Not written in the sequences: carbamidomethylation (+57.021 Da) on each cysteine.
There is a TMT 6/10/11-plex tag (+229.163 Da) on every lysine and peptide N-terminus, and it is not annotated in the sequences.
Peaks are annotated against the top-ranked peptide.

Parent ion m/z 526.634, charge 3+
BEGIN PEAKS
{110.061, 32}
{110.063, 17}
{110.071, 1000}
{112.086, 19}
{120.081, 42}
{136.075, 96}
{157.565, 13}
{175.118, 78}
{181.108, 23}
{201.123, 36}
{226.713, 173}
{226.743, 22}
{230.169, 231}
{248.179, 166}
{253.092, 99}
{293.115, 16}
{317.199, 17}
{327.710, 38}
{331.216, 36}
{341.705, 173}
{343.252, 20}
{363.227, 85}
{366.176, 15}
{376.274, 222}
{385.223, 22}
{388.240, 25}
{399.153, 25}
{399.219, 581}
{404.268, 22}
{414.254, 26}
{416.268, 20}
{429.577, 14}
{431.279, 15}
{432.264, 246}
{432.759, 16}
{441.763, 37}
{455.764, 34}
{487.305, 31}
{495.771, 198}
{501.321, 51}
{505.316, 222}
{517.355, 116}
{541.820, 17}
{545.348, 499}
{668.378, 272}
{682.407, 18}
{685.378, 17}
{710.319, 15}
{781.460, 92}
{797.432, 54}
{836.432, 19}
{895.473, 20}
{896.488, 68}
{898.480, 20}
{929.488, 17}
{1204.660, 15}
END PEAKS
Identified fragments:
376.274	y1
505.316	y2
668.378	y3
781.460	y4
896.488	y5
331.216	b1
432.264	b2
545.348	b3
682.407	b4
341.705	b4++
797.432	b5
399.219	b5++
455.764	b6++
487.305	y2-H2O
414.254	b2-H2O
404.268	a2
517.355	a3
253.092	int. HD
293.115	int. YE
366.176	int. LHD
110.071	Imm-H
136.075	Imm-Y
230.169	cleaved tag
Sequence: TTLHDLYEK, probability 99%
Elemental formula: C66[13C]8H118N14[15N]2O21 | Backbone bonds with an ion: 8 of 8 | Order taken from the database: none

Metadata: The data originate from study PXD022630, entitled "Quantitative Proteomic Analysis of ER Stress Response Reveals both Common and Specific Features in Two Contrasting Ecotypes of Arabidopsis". Source organism: Arabidopsis thaliana. Experimental condition: material: whole seedlings. Proteolysis was carried out with trypsin. The peptide ions were fragmented by HCD; the mass spectrometer was Q Exactive.